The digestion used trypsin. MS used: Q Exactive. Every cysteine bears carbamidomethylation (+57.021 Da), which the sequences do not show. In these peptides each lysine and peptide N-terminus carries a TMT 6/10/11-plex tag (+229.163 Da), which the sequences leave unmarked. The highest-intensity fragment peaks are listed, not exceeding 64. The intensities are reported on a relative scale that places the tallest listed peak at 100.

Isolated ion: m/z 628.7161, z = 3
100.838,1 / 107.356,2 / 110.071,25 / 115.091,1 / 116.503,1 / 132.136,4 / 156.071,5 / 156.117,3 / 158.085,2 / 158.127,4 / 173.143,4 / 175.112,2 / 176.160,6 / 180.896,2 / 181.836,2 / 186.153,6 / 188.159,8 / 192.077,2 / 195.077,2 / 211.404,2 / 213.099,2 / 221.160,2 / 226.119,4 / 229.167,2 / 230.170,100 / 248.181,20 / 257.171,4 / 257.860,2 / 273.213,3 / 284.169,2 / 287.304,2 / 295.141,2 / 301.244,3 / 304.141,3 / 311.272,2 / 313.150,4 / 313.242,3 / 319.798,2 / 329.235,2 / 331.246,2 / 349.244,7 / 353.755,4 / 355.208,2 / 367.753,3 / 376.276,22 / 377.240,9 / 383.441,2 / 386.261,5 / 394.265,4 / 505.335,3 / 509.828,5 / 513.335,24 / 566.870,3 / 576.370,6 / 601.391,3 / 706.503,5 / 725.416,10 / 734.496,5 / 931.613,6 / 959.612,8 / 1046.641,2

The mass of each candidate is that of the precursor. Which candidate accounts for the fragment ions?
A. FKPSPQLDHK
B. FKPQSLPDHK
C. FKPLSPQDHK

B, FKPQSLPDHK.

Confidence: 99%
Fragment matches: 376.276 y1 | 513.335 y2 | 257.171 y2 2+ | 725.416 y4 | 377.240 b1 | 734.496 b2 | 367.753 b2 2+ | 959.612 b4 | 1046.641 b5 | 349.244 a1 | 706.503 a2 | 931.613 a4 | 295.141 int PQS-H2O | 313.150 int PQS | 110.071 imm H | 230.170 tag ion